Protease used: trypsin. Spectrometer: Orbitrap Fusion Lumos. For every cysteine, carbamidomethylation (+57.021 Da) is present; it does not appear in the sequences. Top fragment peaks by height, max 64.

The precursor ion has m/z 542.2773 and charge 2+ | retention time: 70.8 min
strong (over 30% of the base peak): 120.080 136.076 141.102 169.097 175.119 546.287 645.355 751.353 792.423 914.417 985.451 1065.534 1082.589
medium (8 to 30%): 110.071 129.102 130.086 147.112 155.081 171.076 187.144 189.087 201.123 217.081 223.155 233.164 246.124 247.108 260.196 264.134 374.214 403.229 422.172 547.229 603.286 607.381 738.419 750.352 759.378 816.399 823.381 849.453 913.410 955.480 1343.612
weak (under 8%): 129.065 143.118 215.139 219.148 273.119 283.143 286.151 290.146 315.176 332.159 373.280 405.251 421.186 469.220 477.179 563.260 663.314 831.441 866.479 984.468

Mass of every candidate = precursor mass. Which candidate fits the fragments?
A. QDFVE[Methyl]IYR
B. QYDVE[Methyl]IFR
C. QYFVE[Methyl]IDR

C, QYFVE[Methyl]IDR. Match counts for b and y ions: 2 for A, 3 for B and 7 for C.

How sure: strong
Fragment matches: {"175.119": "y1", "290.146": "y2", "403.229": "y3", "546.287": "y4", "645.355": "y5", "792.423": "y6", "955.480": "y7", "273.119": "y2-17", "421.186": "b3-18", "422.172": "b3-17", "663.314": "b5-18", "264.134": "a2", "120.080": "imm F", "136.076": "imm Y"}